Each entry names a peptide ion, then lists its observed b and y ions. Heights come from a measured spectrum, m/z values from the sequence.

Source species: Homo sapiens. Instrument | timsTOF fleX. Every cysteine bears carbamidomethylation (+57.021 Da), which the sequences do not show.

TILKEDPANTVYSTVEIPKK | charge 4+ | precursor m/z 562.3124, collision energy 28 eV
713.456 : 100 y(6)
797.440 : 89 b(7)
532.803 : 88 y(9)++
725.401 : 82 y(13)++
399.224 : 81 b(7)++
632.861 : 65 y(11)++
614.387 : 64 y(5)
275.208 : 63 y(2)
868.477 : 61 b(8)
372.261 : 59 y(3)
542.288 : 57 b(10)++
700.388 : 54 b(6)
451.271 : 53 y(8)++
582.337 : 52 y(10)++
767.393 : 47 b(14)++
485.345 : 47 y(4)
585.361 : 44 b(5)
456.318 : 42 b(4)
901.535 : 41 y(8)
773.927 : 37 y(14)++
673.354 : 35 b(12)++
689.882 : 35 y(12)++
1064.599 : 31 y(9)
982.520 : 25 b(9)
1163.667 : 23 y(10)
814.503 : 19 y(7)
1083.568 : 19 b(10)

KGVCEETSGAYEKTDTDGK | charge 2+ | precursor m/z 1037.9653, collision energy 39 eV
1311.552 : 100 b(12)
535.236 : 86 y(5)
1372.623 : 84 y(13)
764.378 : 82 y(7)
891.388 : 80 b(8)
1655.722 : 61 b(15)
1184.543 : 36 y(11)
1439.647 : 12 b(13)

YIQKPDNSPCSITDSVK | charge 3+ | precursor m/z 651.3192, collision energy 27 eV
774.372 : 100 y(14)++
1006.487 : 96 y(9)
894.943 : 82 y(16)++
430.219 : 79 b(7)++
547.263 : 78 y(10)++
503.747 : 73 y(9)++
473.735 : 64 b(8)++
549.288 : 63 y(5)
1419.642 : 62 y(13)
662.372 : 61 y(6)
909.435 : 54 y(8)
522.261 : 51 b(9)++
710.325 : 48 y(13)++
405.213 : 42 b(3)
946.463 : 39 b(8)
859.431 : 30 b(7)
749.404 : 26 y(7)
1203.546 : 22 b(10)
838.401 : 20 y(15)++
602.277 : 8 b(10)++